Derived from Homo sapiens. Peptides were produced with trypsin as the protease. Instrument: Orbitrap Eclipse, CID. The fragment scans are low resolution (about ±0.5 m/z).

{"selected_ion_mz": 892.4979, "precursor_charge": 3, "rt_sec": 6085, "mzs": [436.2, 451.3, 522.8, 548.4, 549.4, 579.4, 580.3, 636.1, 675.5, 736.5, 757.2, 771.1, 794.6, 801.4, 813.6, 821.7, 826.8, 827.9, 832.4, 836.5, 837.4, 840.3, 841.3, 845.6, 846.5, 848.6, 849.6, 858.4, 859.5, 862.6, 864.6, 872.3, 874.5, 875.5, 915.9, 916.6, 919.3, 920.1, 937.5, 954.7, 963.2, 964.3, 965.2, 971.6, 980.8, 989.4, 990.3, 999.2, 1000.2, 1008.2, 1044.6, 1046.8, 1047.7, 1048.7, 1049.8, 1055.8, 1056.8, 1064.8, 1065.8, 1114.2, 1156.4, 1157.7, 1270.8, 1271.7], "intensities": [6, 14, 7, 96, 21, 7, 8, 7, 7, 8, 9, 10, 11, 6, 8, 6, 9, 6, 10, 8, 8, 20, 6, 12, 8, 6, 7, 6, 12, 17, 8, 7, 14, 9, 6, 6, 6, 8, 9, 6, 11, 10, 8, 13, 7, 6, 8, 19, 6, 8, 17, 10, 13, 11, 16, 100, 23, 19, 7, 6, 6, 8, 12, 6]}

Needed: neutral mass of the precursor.
With 1.00728 as the proton mass, (m/z − 1.00728) × 3 = 2674.472 Da.

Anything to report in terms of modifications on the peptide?
Yep: a TMTpro tag on the N-terminus and a TMTpro tag on K19.

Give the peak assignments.
y1 +K[TMTpro] at 451.3, y2 +P at 548.4, y5 +PSL at 845.6, b1 +[TMTpro]-M at 436.2, b7 at 1044.6, b8 +L at 1157.7, b9 +L at 1270.8, b9^2 at 636.1, b12^2 +DSE at 801.4, b16^2 at 1008.2, b17^2 +L at 1064.8, y15-18^2 at 963.2, b16-18^2 at 999.2, b17-18^2 at 1055.8, y2+i at 549.4, b9+i at 1271.7

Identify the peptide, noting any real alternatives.
[TMTpro]-MPAEIVVLLDSEDNPSLPK[TMTpro], probability 0.99

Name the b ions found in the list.
b1, b7, b8, b9, b12, b16 and b17.

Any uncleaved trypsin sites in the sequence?
None.

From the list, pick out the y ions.
y1, y2 and y5.